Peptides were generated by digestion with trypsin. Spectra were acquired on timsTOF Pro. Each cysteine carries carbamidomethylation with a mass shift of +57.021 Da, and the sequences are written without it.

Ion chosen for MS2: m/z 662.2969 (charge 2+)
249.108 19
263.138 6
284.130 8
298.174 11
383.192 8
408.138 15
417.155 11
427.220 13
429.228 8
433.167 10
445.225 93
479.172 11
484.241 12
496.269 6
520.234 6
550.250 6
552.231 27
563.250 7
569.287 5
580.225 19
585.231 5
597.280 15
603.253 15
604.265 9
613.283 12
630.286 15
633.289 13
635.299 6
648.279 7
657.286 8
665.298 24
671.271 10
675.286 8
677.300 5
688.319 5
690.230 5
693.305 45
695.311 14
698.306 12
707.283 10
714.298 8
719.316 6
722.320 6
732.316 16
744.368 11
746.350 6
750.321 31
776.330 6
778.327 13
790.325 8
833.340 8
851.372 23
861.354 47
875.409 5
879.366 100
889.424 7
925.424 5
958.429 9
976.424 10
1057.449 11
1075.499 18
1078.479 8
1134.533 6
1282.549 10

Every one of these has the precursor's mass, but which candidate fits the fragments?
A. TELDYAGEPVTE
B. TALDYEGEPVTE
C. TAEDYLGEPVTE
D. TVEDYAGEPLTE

C, i.e. TAEDYLGEPVTE.

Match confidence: 0.99
Fragment annotation:
- 249.11: y2
- 298.17: internal PVT
- 383.19: internal GEPV
- 408.14: internal EDY
- 417.16: b4
- 427.22: y4-H2O
- 445.23: y4
- 479.17: internal AEDY
- 580.23: b5
- 613.28: y6-H2O
- 675.29: b6-H2O
- 693.31: b6
- 732.32: b7-H2O
- 744.37: y7
- 750.32: b7
- 851.37: a8
- 861.35: b8-H2O
- 879.37: b8
- 889.42: y8-H2O
- 958.43: b9-H2O
- 976.42: b9
- 1075.50: b10